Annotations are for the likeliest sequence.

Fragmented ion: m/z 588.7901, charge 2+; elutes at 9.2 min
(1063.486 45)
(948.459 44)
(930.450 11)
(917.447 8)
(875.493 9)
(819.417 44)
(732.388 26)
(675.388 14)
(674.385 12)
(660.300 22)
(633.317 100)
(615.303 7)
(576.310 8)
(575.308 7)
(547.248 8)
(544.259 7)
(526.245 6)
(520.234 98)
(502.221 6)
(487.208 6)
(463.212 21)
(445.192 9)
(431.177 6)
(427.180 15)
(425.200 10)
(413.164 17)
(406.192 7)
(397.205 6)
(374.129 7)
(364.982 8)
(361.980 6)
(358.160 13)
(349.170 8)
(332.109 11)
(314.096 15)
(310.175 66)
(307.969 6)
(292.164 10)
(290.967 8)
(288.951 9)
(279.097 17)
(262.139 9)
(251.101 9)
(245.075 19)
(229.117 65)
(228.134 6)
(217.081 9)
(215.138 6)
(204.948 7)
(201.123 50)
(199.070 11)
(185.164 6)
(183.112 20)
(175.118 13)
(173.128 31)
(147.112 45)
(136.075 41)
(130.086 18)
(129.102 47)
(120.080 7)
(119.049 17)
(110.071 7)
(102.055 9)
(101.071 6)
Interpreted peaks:
147.11,y1
262.14,y2
349.17,y3
406.19,y4
463.21,y5
520.23,y6
633.32,y7
732.39,y8
819.42,y9
948.46,y10
1063.49,y11
229.12,b2
358.16,b3
445.19,b4
544.26,b5
129.10,y1-H2O
130.09,y1-NH3
502.22,y6-H2O
615.30,y7-H2O
930.45,y10-H2O
427.18,b4-H2O
526.25,b5-H2O
201.12,a2
199.07,internal-ES-H2O
217.08,internal-ES
228.13,internal-IGG
245.08,internal-DE
314.10,internal-DES-H2O
332.11,internal-DES
431.18,internal-DESV
102.06,imm E
Likeliest peptide: IDESVIGGGSDK 99%
Mods: none | Mass error: -1.1 ppm | Share of listed intensity explained: 64% | Cleavages seen: 11 of 11 | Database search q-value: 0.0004 | Protein match: Uncharacterized protein (DDB_G0291175, Q54F09) | Species: Dictyostelium discoideum | Measured neutral mass: 1175.566 Da | Stretches of unproven order: none

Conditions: The study covers Dictyostelium discoideum and Salmonella enterica subsp. enterica serovar Typhimurium str. 14028S. The proteins had been digested by trypsin. These are HCD spectra acquired on Q Exactive.